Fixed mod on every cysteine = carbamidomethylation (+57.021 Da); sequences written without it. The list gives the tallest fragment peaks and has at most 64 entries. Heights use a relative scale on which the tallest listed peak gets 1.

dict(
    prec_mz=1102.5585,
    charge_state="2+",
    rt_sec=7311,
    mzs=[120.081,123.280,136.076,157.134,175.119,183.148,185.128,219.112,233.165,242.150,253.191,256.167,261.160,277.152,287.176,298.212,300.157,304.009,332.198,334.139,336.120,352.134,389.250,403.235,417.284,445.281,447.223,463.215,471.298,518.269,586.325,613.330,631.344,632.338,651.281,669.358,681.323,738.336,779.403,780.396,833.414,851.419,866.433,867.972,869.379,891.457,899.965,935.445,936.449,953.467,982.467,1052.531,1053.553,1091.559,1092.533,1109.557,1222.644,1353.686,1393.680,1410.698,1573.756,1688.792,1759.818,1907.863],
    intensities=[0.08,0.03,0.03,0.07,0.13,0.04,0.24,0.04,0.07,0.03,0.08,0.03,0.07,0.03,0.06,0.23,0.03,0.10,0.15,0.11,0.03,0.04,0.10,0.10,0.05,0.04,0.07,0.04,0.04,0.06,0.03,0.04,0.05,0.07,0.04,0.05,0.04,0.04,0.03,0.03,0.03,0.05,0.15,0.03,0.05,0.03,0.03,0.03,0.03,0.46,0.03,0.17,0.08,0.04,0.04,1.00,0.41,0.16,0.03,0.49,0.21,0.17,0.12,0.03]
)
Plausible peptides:
- LALFADYGMIGVSSFNETIR	0.99
Mods: none
Formula: C100H154N24O30S
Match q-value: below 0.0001
From protein: Outer membrane protein assembly factor BamA (yaeT, A0AAI8MKR9)
Protein's organism: Helicobacter cinaedi
Neutral mass: 2203.102 Da
Assigned peaks: 120.081 = imm. F, 136.076 = imm. Y, 157.134 = a2, 175.119 = y1, 185.128 = b2, 219.112 = int. FA, 233.165 = int. LF-CO, 261.160 = int. LF, 298.212 = b3, 332.198 = int. ALF, 334.139 = int. FAD, 336.120 = int. DYG, 352.134 = int. YGM, 389.250 = y3, 403.235 = int. ALFA, 417.284 = a4, 445.281 = b4, 447.223 = int. LFAD, 613.330 = b6-H2O, 631.344 = b6, 632.338 = y5, 779.403 = y6, 833.414 = b8-H2O, 851.419 = b8, 866.433 = y7, 935.445 = y8-H2O, 936.449 = y8-NH3, 953.467 = y8, 982.467 = b9, 1052.531 = y9, 1091.559 = y10-H2O, 1092.533 = y10-NH3, 1109.557 = y10, 1222.644 = y11, 1353.686 = y12, 1393.680 = y13-NH3, 1410.698 = y13, 1573.756 = y14, 1688.792 = y15, 1759.818 = y16

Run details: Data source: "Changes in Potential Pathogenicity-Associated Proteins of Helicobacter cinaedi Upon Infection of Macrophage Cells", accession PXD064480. Sample species: Helicobacter cinaedi CCUG 18818 = ATCC BAA-847. Experimental condition: strain: ATCC BAA-847. Proteins were cut into peptides with trypsin. Instrument used: Q Exactive HF.